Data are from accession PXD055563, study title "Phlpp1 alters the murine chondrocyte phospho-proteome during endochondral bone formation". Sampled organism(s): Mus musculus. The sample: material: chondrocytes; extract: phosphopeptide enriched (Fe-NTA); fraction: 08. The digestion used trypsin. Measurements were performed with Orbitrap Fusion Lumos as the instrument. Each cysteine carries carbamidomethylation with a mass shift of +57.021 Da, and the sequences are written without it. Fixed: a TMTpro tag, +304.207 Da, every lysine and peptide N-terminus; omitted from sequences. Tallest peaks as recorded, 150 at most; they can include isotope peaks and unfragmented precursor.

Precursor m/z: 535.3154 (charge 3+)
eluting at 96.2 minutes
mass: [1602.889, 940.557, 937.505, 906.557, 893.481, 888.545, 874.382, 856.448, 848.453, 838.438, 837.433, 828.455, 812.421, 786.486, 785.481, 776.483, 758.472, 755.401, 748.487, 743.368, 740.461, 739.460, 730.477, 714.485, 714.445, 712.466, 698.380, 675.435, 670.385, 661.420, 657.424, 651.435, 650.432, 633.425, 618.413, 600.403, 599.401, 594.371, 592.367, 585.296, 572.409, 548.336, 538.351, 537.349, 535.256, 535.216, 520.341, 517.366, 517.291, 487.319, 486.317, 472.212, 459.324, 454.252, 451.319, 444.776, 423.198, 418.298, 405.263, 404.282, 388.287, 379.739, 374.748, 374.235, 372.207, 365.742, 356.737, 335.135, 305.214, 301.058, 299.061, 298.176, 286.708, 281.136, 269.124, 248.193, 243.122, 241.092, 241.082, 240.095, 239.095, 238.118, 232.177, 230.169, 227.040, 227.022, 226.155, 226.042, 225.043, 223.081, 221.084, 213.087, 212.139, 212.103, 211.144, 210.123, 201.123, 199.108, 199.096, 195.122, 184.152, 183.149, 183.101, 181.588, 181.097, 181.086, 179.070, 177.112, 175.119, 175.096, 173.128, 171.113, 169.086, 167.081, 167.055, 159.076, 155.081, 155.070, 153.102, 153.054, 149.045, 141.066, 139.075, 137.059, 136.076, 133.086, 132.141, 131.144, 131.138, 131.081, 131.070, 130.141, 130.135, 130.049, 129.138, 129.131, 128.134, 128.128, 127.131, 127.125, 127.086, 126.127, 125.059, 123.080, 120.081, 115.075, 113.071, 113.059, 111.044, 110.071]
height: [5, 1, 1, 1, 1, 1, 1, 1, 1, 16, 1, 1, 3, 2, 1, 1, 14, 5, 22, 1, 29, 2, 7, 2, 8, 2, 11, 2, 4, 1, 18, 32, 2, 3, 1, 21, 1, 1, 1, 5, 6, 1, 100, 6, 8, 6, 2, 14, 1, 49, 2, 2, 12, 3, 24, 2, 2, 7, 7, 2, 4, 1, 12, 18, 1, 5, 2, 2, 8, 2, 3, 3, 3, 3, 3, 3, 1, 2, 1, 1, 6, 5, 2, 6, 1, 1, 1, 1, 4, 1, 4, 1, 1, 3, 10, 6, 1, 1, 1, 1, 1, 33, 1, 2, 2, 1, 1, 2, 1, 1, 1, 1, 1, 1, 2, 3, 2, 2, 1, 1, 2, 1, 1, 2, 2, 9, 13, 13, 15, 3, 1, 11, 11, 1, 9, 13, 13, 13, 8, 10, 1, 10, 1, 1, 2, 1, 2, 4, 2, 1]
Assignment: S(+79.97)ILGTPLSK
Conf.: secure
Molecular formula: C57[13C]14H125N12[15N]4O22P | Monoisotopic mass: 1602.9243 Da | Precursor error: +0.0 ppm | Explained intensity: 66% | Protein: Myotubularin-related protein 10 (Mtmr10, Q7TPM9) | Position in protein: 745-753 | Taxon: Mus musculus | Stretches of unproven order: none
Fragment matches: 451.319 y1, 538.351 y2, 651.435 y3, 748.487 y4, 374.748 y4²⁺, 906.557 y6, 472.212 b1, 585.296 b2, 698.380 b3, 755.401 b4, 856.448 b5, 520.341 y2-H2O, 633.425 y3-H2O, 730.477 y4-H2O, 365.742 y4-H2O²⁺, 888.545 y6-H2O, 444.776 y6-H2O²⁺, 487.319 b2-H3PO4, 600.403 b3-H3PO4, 657.424 b4-H3PO4, 758.472 b5-H3PO4, 838.438 b5-H2O, 670.385 a3, 828.455 a5, 131.081 internal GT-CO, 141.066 internal GT-H2O, 159.076 internal GT, 171.113 internal LG, 173.128 internal LS-CO, 181.097 internal TP-H2O, 183.149 internal PL-CO, 199.108 internal TP, 201.123 internal LS, 211.144 internal PL, 298.176 internal PLS, 305.214 intact tag, 126.127 reporter ion, 127.125 reporter ion, 127.131 reporter ion, 128.128 reporter ion, 128.134 reporter ion, 129.131 reporter ion, 129.138 reporter ion, 130.135 reporter ion, 130.141 reporter ion, 131.138 reporter ion, 131.144 reporter ion, 132.141 reporter ion, 184.152 internal PL-CO+i